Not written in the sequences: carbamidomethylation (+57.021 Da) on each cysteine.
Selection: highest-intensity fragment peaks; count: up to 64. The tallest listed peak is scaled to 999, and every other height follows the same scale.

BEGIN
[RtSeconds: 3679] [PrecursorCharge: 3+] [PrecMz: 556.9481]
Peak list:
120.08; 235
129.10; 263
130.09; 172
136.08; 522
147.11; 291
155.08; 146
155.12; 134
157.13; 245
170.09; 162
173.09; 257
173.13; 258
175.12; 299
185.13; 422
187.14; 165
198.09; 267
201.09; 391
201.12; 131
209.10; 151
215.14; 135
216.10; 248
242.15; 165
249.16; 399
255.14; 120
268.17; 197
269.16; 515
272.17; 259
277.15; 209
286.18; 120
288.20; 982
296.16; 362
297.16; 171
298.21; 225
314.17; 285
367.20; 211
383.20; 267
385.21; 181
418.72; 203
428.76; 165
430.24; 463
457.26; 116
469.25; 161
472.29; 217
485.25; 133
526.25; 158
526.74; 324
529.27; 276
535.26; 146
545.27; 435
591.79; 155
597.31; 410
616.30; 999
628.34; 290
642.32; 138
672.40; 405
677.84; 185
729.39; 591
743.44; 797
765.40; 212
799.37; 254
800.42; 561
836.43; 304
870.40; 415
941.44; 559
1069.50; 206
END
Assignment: GGTVATLQAASDHGDLR (99%)
Modified residues: none | Molecular formula: C68H113N23O26 | Calculated mass: 1667.8227 Da | Backbone bonds with an ion: 11 of 16 | Protein's organism: Mus musculus | Precursor neutral mass: 1667.822 Da | Residues whose order the peaks leave open: G1-T3, S11-D12, H13-D15
Ions assigned: 288.20 y2, 941.44 y9, 870.40 y8, 597.31 y5, 526.74 y10-NH3 2+, 175.12 y1, 198.09 b3-H2O, 799.37 y7, 216.10 b3, 1069.50 y10, 268.17 int ATL-H2O, 677.84 y13 2+, 297.16 b4-H2O, 526.25 y10-H2O 2+, 591.79 y11 2+, 642.32 y12 2+, 485.25 y14 3+, 286.18 int ATL

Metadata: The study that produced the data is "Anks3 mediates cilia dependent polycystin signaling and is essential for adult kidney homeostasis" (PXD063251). organism=Mus musculus. Sample details: strain: Pkd1 flox/flox; Pax8rtTA; TetOCre; material: primary kidney cell culture; extract: anti-Anks3 immunoprecipitate, 75 kDa gel band. The protease used was trypsin. What were the spectra measured on? Q Exactive Plus.